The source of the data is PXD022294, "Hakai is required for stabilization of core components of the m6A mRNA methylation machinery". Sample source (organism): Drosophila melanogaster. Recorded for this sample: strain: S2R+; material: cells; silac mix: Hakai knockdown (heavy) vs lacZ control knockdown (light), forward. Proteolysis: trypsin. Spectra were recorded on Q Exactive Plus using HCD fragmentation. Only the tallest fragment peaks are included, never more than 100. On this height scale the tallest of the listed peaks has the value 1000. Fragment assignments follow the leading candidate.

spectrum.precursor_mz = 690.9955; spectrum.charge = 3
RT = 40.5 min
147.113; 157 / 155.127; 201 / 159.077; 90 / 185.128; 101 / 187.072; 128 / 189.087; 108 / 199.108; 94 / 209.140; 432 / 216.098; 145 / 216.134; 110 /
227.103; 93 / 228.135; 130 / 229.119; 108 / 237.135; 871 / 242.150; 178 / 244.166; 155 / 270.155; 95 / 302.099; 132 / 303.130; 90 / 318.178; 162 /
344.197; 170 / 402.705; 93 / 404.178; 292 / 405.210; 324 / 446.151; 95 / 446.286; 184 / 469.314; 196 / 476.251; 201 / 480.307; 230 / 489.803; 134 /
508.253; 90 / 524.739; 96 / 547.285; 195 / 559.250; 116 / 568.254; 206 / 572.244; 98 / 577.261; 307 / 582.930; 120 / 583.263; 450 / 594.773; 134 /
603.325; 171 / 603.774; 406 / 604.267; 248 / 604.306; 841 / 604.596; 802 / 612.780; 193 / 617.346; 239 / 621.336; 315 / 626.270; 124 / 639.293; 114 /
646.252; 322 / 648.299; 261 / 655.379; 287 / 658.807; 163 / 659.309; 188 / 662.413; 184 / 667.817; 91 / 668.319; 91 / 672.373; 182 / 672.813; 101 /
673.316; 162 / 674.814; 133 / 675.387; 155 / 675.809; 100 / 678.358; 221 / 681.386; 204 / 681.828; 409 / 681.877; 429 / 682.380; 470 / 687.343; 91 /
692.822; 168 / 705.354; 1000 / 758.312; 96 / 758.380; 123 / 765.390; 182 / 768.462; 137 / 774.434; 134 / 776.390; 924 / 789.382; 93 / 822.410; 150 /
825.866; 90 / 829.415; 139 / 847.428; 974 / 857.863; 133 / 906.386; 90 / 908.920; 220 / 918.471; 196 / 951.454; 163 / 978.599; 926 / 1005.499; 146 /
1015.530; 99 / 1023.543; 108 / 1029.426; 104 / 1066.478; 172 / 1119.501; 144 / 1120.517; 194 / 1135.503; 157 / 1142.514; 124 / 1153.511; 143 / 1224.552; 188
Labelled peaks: y1 at 147.11 | int(SA) at 159.08 | int(GE) at 187.07 | a2 at 209.14 | int(ASG) at 216.10 | b2 at 237.14 | int(GED) at 302.10 | y3 at 318.18 | b9-18^2+ at 402.71 | y4 at 405.21 | y5 at 476.25 | b5 at 508.25 | b11-18^2+ at 524.74 | y6 at 547.29 | b12-18^2+ at 568.25 | b12^2+ at 577.26 | b6-18 at 603.33 | b13-18^2+ at 603.77 | y7 at 604.31 | b13^2+ at 612.78 | b6 at 621.34 | b14-18^2+ at 639.29 | b14^2+ at 648.30 | b15-18^2+ at 674.81 | b7 at 678.36 | y8-18 at 687.34 | y8 at 705.35 | y9-18 at 758.38 | b8 at 765.39 | y9 at 776.39 | b9 at 822.41 | y10-18 at 829.42 | y10 at 847.43 | y21-18^2+ at 908.92 | y11 at 918.47 | b10 at 951.45 | y12 at 1005.50 | b11 at 1066.48 | y13 at 1120.52 | b12-18 at 1135.50 | b12 at 1153.51 | b13 at 1224.55
Leading candidate: HVPSSLGSGEDSAAATGAASGNK
Est. probability: 99%
Molecular formula: C83H135N27O35
Precursor error: +1.6 ppm
Matched intensity: 51%
Cleavages seen: 18 of 22
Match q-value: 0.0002
Protein: Pleckstrin homology domain-containing family F member 1 homolog (rush, O76902)
Location: 213-235
Order not fixed by the main ion series: H1-V2, P3-S5, G21-N22